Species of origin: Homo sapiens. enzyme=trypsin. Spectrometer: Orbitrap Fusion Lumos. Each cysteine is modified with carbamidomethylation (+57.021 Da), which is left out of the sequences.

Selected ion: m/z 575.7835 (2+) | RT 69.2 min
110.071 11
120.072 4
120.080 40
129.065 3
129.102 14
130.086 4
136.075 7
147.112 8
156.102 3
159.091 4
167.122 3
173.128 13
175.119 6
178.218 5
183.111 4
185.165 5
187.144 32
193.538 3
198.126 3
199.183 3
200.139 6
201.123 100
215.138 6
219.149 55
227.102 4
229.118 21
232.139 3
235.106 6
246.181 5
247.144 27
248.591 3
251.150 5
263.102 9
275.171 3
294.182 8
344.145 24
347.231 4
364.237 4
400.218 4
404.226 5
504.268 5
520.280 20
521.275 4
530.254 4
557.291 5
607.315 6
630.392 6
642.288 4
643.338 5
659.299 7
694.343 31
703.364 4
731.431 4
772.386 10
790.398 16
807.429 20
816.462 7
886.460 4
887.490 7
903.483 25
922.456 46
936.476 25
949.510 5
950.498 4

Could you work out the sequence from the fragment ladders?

The 2+ precursor ion, m/z 575.7835, has neutral mass 1149.552 Da.

y ions in order from the C-terminus, measured from water plus a proton (19.018):
y1 147.112: +128.094 = K
y2 294.182: +147.070 = F
y4 520.280: +226.098 = possibly E + P (order not shown)
y5 607.315: +87.035 = S
y6 694.343: +87.028 = S
y7 807.429: +113.086 = L/I
y8 922.456: +115.027 = D
Last y ion to whole peptide (MH+): 228.10 = possibly D + L/I, or E + V, or M + P, or N + N (order not shown)

b ladder from the N-terminus, baseline proton = 1.007:
b2 229.118: +228.111 = possibly D + L/I, or E + V, or M + P (order not shown)
b3 344.145: +115.027 = D

Combined: <228.111>DLSS<226.098>FK. These steps give only the mass of each gap. Read L as L or I.

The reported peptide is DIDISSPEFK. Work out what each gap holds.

Gap 228.111 -> DI (228.111)
Gap 226.098 -> PE (226.095)
The peptide's calculated mass is 1149.555 Da.

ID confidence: near certain, 99%
Interpreted peaks: imm(F) (120.080), y1-H2O (129.102), y1-NH3 (130.086), y1 (147.112), a2 (201.123), int PE (227.102), b2 (229.118), y2 (294.182), b3 (344.145), y4 (520.280), y5 (607.315), y6 (694.343), y7-NH3 (790.398), y7 (807.429), y8 (922.456)